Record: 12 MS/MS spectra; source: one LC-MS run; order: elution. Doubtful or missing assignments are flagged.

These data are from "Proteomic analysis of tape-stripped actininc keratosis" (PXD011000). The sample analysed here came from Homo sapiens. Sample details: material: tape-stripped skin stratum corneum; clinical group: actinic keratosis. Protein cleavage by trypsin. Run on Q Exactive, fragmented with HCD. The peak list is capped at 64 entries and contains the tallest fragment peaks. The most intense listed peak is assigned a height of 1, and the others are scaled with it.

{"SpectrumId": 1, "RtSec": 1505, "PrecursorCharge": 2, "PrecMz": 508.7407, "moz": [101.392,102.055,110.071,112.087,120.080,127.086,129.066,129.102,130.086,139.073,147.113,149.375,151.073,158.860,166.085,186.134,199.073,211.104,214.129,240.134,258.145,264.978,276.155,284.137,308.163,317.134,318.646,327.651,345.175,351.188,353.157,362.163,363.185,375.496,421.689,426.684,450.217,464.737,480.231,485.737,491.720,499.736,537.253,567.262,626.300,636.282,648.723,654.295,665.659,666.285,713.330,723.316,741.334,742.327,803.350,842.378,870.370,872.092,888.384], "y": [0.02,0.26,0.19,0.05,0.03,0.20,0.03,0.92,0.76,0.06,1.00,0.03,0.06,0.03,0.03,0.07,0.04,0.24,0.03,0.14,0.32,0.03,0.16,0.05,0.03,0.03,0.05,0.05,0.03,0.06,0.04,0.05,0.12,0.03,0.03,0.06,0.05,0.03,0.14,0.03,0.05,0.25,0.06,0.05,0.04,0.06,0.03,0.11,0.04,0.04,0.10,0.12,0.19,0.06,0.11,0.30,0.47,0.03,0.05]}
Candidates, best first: {"(+57.02)-RHESSSEK": "probable, 90%"}
PTMs: carbamidomethylation on the N-terminus
Bonds covered: 7 of 7
Fragment matches:
- 102.055: immonium E
- 110.071: immonium H
- 112.087: immonium R-NH3
- 129.102: y1-H2O
- 130.086: y1-NH3
- 147.113: y1
- 186.134: a1
- 214.129: b1
- 258.145: y2-H2O
- 276.155: y2
- 284.137: b4++
- 318.646: b5-H2O++
- 327.651: b5++
- 345.175: y3-H2O
- 351.188: b2
- 362.163: b6-H2O++
- 363.185: y3
- 426.684: b7-H2O++
- 450.217: y4
- 480.231: b3
- 499.736: precursor-H2O++
- 537.253: y5
- 567.262: b4
- 626.300: a5
- 636.282: b5-H2O
- 654.295: b5
- 713.330: a6
- 723.316: b6-H2O
- 741.334: b6
- 803.350: y7
- 842.378: a7
- 870.370: b7

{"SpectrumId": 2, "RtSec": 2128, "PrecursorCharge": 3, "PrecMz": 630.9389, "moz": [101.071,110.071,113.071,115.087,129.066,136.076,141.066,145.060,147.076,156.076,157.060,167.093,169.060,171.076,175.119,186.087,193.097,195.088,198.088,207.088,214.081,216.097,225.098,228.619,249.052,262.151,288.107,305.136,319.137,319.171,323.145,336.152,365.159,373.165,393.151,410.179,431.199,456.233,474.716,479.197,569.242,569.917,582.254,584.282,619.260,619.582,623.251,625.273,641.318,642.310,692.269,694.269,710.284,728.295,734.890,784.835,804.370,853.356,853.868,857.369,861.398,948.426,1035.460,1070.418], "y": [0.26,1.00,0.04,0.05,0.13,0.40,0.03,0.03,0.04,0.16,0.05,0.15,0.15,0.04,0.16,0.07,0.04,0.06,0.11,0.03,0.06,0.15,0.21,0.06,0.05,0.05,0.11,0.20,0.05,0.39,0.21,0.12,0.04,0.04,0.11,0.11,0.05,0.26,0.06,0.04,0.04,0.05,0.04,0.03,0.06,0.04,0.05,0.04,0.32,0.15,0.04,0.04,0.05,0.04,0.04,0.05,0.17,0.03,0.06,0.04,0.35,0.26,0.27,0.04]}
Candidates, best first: {"GQHSSGSSQSSGYGQHGSR": "confident, 99%"}
PTMs: none
Bonds covered: 14 of 18
Fragment matches:
- 101.071: immonium Q
- 110.071: immonium H
- 136.076: immonium Y
- 145.060: internal-SG
- 167.093: internal-HG-CO
- 169.060: b2-NH3
- 175.119: y1
- 186.087: b2
- 195.088: internal-HG
- 198.088: internal-SQ-H2O
- 207.088: internal-HS-H2O
- 216.097: internal-SQ
- 225.098: internal-HS
- 228.619: y4++
- 262.151: y2
- 305.136: b3-H2O
- 319.171: y3
- 323.145: b3
- 393.151: b4-NH3
- 410.179: b4
- 431.199: y8++
- 456.233: y4
- 474.716: y9++
- 479.197: b5-H2O
- 569.242: y17+++
- 582.254: y11++
- 584.282: y5
- 623.251: b7-H2O
- 625.273: precursor-NH3+++
- 641.318: y6
- 710.284: b8-H2O
- 728.295: b8
- 784.835: y16++
- 804.370: y7
- 853.356: y17++
- 861.398: y8
- 948.426: y9
- 1035.460: y10
- 1070.418: b12-NH3

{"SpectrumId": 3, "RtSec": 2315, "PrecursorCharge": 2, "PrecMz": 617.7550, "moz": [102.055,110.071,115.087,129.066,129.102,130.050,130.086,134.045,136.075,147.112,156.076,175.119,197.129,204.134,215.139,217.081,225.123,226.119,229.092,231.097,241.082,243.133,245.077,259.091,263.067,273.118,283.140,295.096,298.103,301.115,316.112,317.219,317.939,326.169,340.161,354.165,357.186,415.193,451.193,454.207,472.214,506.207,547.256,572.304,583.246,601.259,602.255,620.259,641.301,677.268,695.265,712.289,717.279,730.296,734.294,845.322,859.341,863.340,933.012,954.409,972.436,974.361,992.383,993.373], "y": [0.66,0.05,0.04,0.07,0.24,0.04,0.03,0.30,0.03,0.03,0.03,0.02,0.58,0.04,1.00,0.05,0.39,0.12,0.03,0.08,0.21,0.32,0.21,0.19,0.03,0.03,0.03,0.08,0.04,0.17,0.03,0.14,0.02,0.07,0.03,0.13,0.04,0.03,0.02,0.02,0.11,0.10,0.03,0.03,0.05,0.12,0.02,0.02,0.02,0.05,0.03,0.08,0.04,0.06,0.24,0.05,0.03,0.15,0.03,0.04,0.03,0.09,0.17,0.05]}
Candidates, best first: {"ELEEGGNKDED": "confident, 99%"}
PTMs: none
Bonds covered: 8 of 10
Fragment matches:
- 102.055: a1
- 134.045: y1
- 215.139: a2
- 225.123: b2-H2O
- 229.092: internal-GGN
- 231.097: internal-EE-CO
- 241.082: internal-EE-H2O
- 243.133: b2
- 245.077: y2-H2O
- 259.091: internal-EE
- 298.103: internal-EEG-H2O
- 316.112: internal-EEG
- 354.165: b3-H2O
- 357.186: internal-GGNK
- 415.193: internal-GNKD
- 506.207: y4
- 620.259: y5
- 677.268: y6
- 712.289: b7-NH3
- 717.279: y7-NH3
- 734.294: y7
- 845.322: y8-H2O
- 863.340: y8
- 954.409: b9-H2O
- 972.436: b9
- 974.361: y9-H2O
- 992.383: y9

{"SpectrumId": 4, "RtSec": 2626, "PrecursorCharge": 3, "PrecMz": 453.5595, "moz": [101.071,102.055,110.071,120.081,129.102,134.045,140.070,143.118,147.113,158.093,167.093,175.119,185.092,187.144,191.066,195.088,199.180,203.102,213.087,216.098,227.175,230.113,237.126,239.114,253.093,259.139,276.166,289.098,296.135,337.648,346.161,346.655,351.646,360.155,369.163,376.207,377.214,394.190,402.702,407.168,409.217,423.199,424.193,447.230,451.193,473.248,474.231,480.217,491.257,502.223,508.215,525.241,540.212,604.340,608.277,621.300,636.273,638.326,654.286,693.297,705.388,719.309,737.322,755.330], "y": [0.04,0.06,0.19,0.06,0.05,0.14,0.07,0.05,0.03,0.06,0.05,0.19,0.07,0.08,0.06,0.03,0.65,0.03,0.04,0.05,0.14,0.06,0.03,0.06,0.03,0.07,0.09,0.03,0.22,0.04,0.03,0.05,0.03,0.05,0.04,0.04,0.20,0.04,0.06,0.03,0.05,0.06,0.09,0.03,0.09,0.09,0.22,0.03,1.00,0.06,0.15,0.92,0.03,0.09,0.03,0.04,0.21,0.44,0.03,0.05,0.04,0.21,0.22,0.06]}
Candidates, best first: {"ETTHGQTINTTR": "confident, 99%"}
PTMs: none
Bonds covered: 6 of 11
Fragment matches:
- 101.071: immonium Q
- 102.055: a1
- 110.071: immonium H
- 158.093: y1-NH3
- 167.093: internal-HG-CO
- 175.119: y1
- 195.088: internal-HG
- 203.102: a2
- 213.087: b2-H2O
- 216.098: internal-NT
- 230.113: internal-QT
- 237.126: y4-H2O++
- 239.114: internal-TH
- 259.139: y2-NH3
- 276.166: y2
- 296.135: internal-THG
- 369.163: b7-H2O++
- 377.214: y3
- 424.193: internal-THGQ
- 451.193: b4-H2O
- 473.248: y4-H2O
- 474.231: y4-NH3
- 491.257: y4
- 508.215: b5-H2O
- 604.340: y5
- 636.273: b6-H2O
- 654.286: b6
- 705.388: y6
- 737.322: b7-H2O
- 755.330: b7

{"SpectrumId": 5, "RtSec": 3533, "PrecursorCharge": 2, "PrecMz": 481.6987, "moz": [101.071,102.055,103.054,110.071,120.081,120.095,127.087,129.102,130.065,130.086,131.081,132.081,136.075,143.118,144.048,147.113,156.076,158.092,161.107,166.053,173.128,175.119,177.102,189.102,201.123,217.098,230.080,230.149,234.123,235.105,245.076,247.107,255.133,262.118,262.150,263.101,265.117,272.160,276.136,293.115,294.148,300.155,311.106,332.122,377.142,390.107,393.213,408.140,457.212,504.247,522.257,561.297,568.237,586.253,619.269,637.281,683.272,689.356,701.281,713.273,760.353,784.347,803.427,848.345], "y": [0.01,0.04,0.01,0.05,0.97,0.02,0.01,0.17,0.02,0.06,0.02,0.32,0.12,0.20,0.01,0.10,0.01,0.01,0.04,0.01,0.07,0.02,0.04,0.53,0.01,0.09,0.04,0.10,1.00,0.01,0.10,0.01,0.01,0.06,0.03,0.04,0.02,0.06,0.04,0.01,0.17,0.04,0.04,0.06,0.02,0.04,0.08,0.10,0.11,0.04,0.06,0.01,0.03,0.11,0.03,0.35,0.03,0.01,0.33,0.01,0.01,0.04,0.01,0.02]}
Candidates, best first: {"(+57.02)-GFDEYM(+15.99)K": "probable, 85%", "none of these": "unlikely, 15%"}
PTMs: carbamidomethylation on the N-terminus and oxidation on M6
Bonds covered: 6 of 6
Fragment matches:
- 102.055: immonium E
- 120.081: immonium F
- 129.102: y1-H2O
- 130.086: y1-NH3
- 136.075: immonium Y
- 147.113: y1
- 230.149: y2-CH4SO
- 234.123: a2
- 235.105: internal-FD-CO
- 245.076: internal-DE
- 262.118: b2
- 263.101: internal-FD
- 265.117: internal-EY-CO
- 276.136: y2-H2O
- 293.115: internal-EY
- 294.148: y2
- 311.106: internal-YM(+15.99)
- 377.142: b3
- 393.213: y3-CH4SO
- 408.140: internal-DEY
- 457.212: y3
- 522.257: y4-CH4SO
- 568.237: y4-H2O
- 586.253: y4
- 637.281: y5-CH4SO
- 683.272: y5-H2O
- 701.281: y5
- 784.347: y6-CH4SO
- 848.345: y6

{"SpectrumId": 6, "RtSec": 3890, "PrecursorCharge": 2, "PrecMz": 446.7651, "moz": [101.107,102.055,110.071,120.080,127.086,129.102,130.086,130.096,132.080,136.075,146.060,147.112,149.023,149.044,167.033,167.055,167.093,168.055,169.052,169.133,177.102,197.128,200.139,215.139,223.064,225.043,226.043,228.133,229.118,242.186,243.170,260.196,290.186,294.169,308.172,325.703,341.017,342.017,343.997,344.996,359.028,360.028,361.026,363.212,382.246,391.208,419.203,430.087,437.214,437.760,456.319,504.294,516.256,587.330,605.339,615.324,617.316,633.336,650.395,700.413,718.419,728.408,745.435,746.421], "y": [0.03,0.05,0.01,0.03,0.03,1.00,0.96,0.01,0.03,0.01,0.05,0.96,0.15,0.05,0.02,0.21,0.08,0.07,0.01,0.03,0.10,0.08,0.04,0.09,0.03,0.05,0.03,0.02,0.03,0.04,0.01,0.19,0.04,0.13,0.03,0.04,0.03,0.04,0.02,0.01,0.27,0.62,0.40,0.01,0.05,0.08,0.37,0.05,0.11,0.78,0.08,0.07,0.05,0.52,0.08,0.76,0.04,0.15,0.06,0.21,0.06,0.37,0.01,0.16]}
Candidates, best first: {"ELH(+57.02)PVLK": "likely, 75%", "none of these": "unlikely, 25%"}
Fragment matches:
- 101.107: immonium K
- 102.055: a1
- 110.071: immonium H
- 129.102: y1-H2O
- 130.086: y1-NH3
- 147.112: y1
- 169.133: internal-PV-CO
- 197.128: internal-PV
- 215.139: a2
- 242.186: y2-H2O
- 243.170: y2-NH3
- 260.196: y2
- 308.172: internal-LH(+57.02)
- 325.703: y5++
- 382.246: y6++
- 391.208: internal-H(+57.02)PV
- 419.203: b3-H2O
- 437.214: b3
- 437.760: precursor-H2O++
- 456.319: y4
- 504.294: internal-LH(+57.02)PV
- 516.256: b4-H2O
- 605.339: a5
- 615.324: b5-H2O
- 633.336: b5
- 650.395: y5
- 728.408: b6-H2O
- 746.421: b6

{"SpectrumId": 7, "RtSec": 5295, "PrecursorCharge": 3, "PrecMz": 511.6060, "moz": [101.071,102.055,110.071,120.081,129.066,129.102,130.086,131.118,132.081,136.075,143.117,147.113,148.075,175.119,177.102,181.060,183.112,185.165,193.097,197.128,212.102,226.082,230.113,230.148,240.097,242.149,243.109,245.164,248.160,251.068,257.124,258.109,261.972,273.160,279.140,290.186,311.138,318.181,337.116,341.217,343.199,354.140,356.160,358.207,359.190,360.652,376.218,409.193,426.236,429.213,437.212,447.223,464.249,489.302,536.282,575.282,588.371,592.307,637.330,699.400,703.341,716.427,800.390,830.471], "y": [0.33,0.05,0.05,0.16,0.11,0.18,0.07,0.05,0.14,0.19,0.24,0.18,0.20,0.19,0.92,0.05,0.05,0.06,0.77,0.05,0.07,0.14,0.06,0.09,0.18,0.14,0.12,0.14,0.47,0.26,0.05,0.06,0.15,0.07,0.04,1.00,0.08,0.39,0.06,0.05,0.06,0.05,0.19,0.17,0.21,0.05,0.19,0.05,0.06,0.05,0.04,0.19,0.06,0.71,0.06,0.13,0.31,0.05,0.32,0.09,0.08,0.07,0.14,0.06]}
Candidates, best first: {"(+57.02)-FLEQQNQVLQTK": "likely, 70%", "none of these": "unlikely, 30%"}
Fragment matches:
- 101.071: immonium Q
- 102.055: immonium E
- 120.081: immonium F
- 129.102: y1-H2O
- 130.086: y1-NH3
- 147.113: y1
- 177.102: a1
- 212.102: internal-QT-H2O
- 230.113: internal-QT
- 230.148: y2-H2O
- 240.097: internal-EQ-H2O
- 242.149: internal-LQ
- 243.109: internal-QN
- 248.160: y2
- 257.124: internal-QQ
- 258.109: internal-EQ
- 290.186: a2
- 318.181: b2
- 341.217: internal-QVL
- 343.199: internal-LQT
- 358.207: y3-H2O
- 359.190: y3-NH3
- 376.218: y3
- 429.213: b3-H2O
- 447.223: b3
- 489.302: y4
- 575.282: b4
- 588.371: y5
- 699.400: y6-NH3
- 703.341: b5
- 716.427: y6
- 830.471: y7

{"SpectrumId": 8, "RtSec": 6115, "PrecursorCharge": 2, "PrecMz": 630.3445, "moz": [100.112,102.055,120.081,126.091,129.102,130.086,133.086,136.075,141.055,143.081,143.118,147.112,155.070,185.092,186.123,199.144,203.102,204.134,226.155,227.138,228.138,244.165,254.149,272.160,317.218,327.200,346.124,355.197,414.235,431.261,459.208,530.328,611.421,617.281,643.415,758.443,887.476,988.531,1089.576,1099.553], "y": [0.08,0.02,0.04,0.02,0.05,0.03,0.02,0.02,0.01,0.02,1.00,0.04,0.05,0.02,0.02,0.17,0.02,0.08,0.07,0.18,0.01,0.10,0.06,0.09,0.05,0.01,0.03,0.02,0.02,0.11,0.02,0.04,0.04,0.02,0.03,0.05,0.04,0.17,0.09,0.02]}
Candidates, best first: {"(+57.02)-LTTEDLVNLGK": "probable, 85%", "none of these": "unlikely, 15%"}
PTMs: carbamidomethylation on the N-terminus
Bonds covered: 10 of 10
Fragment matches:
- 102.055: immonium E
- 129.102: y1-H2O
- 130.086: y1-NH3
- 143.118: a1
- 147.112: y1
- 185.092: internal-TT-H2O
- 186.123: y2-H2O
- 203.102: internal-TT
- 204.134: y2
- 244.165: a2
- 254.149: b2-H2O
- 272.160: b2
- 317.218: y3
- 327.200: internal-LVN
- 346.124: internal-TED
- 355.197: b3-H2O
- 414.235: y4-NH3
- 431.261: y4
- 459.208: internal-TEDL
- 530.328: y5
- 617.281: b5
- 643.415: y6
- 758.443: y7
- 887.476: y8
- 988.531: y9
- 1089.576: y10

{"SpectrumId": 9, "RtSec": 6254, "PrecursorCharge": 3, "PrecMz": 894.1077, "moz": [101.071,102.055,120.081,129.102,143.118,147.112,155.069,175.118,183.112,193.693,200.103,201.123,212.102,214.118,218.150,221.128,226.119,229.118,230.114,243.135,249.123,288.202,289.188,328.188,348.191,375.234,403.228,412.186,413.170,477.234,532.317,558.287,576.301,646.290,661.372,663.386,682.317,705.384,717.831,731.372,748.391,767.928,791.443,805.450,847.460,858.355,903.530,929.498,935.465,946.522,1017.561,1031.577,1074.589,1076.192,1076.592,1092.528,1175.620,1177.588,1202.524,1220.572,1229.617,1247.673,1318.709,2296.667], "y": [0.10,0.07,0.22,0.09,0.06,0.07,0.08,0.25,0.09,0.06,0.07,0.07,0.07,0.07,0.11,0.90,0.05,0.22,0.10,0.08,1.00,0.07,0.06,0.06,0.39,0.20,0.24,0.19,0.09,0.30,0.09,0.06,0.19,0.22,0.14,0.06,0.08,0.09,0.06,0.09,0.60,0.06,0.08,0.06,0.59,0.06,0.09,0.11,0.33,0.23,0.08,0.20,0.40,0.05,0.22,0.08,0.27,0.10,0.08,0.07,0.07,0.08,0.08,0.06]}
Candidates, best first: {"TFVEVDEN(+0.98)GTQAAAATGAVVSERSLR with an M+1 precursor": "likely, 75%", "TFVEVDENGTQAAAATGAVVSERSLR with an M+2 precursor": "unlikely, 10%", "TFVEVDENGTQ(+0.98)AAAATGAVVSERSLR with an M+1 precursor": "unlikely, 5%"}
The 1 Da shift has two readings: isotope or deamidation.
Fragment matches under the best match:
- 101.071: immonium Q
- 102.055: immonium E
- 120.081: immonium F
- 175.118: y1
- 212.102: internal-ATG-H2O
- 214.118: internal-AAA
- 221.128: a2
- 230.114: internal-ATG
- 249.123: b2
- 288.202: y2
- 328.188: internal-VEV
- 348.191: b3
- 375.234: y3
- 477.234: b4
- 558.287: b5-H2O
- 576.301: b5

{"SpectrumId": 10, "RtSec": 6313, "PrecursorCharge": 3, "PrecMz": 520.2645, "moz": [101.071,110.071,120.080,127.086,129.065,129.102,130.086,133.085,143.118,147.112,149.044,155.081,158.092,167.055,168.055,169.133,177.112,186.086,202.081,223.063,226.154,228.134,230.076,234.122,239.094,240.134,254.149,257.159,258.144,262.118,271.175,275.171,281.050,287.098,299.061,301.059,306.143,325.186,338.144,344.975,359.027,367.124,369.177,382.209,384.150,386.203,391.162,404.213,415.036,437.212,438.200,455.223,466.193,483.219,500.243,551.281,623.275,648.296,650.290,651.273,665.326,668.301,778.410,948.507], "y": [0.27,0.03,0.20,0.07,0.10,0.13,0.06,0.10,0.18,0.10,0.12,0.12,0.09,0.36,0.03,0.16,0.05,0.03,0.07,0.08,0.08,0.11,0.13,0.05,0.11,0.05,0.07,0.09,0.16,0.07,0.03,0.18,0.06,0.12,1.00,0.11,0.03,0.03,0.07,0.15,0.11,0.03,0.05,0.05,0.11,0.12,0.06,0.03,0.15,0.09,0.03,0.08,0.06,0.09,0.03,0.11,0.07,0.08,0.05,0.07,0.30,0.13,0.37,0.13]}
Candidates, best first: {"(+57.02)-GDGPVQGIINFEQK": "likely, 70%", "none of these": "unlikely, 30%"}
Fragment matches:
- 101.071: immonium Q
- 120.080: immonium F
- 129.102: y1-H2O
- 130.086: y1-NH3
- 147.112: y1
- 202.081: a2
- 230.076: b2
- 254.149: internal-GPV
- 257.159: y2-H2O
- 258.144: y2-NH3
- 275.171: y2
- 287.098: b3
- 325.186: internal-PVQ
- 369.177: internal-DGPV
- 382.209: internal-GPVQ
- 384.150: b4
- 386.203: y3-H2O
- 391.162: internal-NFE
- 404.213: y3
- 455.223: a5
- 483.219: b5
- 551.281: y4
- 648.296: y5-NH3
- 650.290: b7-H2O
- 651.273: b7-NH3
- 665.326: y5
- 668.301: b7
- 778.410: y6
- 948.507: y8

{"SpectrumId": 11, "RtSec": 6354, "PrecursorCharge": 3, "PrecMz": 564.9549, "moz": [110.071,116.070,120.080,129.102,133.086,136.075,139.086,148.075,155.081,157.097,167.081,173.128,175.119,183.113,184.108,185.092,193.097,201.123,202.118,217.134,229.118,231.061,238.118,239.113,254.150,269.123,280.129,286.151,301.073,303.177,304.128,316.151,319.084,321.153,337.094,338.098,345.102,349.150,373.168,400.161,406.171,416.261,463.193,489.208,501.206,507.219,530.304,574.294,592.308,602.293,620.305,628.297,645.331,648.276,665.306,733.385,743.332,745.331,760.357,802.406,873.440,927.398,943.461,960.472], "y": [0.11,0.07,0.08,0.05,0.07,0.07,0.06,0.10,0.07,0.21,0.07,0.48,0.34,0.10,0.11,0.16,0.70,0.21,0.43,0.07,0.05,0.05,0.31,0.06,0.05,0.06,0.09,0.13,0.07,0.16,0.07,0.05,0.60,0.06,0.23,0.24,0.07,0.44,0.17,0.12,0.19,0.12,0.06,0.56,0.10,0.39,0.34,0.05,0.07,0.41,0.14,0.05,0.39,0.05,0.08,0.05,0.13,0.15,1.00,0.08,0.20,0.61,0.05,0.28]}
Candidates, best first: {"(+57.02)-YQGTILSIDDNLQR": "likely, 75%", "none of these": "unlikely, 25%"}
Fragment matches:
- 136.075: immonium Y
- 173.128: internal-LS-CO
- 175.119: y1
- 183.113: internal-LS-H2O
- 193.097: a1
- 201.123: internal-LS
- 229.118: internal-ID
- 231.061: internal-DD
- 286.151: y2-NH3
- 303.177: y2
- 316.151: internal-SID
- 321.153: a2
- 345.102: internal-DDN
- 349.150: b2
- 406.171: b3
- 416.261: y3
- 489.208: b4-H2O
- 507.219: b4
- 530.304: y4
- 592.308: a5
- 602.293: b5-H2O
- 620.305: b5
- 645.331: y5
- 733.385: b6
- 743.332: y6-NH3
- 760.357: y6
- 802.406: b7-H2O
- 873.440: y7
- 960.472: y8

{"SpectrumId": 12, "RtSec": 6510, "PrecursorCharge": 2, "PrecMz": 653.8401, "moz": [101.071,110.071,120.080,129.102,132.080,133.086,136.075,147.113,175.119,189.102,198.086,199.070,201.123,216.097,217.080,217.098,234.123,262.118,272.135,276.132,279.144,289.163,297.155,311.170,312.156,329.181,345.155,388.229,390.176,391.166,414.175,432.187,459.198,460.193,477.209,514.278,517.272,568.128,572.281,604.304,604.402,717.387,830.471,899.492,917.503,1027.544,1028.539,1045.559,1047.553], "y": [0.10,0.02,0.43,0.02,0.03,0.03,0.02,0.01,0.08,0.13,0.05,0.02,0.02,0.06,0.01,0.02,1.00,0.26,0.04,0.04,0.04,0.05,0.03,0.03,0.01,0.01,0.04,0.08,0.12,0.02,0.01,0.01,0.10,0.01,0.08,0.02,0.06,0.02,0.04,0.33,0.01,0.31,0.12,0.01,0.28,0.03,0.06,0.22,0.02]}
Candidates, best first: {"(+57.02)-GFQSLLSEVNR": "likely, 65%", "none of these": "unlikely, 35%"}
Fragment matches:
- 101.071: immonium Q
- 120.080: immonium F
- 175.119: y1
- 198.086: internal-QS-H2O
- 199.070: internal-SE-H2O
- 201.123: internal-SL
- 216.097: internal-QS
- 217.080: internal-SE
- 234.123: a2
- 262.118: b2
- 272.135: y2-NH3
- 276.132: internal-FQ
- 289.163: y2
- 311.170: internal-QSL-H2O
- 329.181: internal-QSL
- 388.229: y3
- 390.176: b3
- 459.198: b4-H2O
- 477.209: b4
- 514.278: y9-H2O++
- 517.272: y4
- 572.281: b5-H2O
- 604.304: y5
- 717.387: y6
- 830.471: y7
- 899.492: y8-H2O
- 917.503: y8
- 1027.544: y9-H2O
- 1028.539: y9-NH3
- 1045.559: y9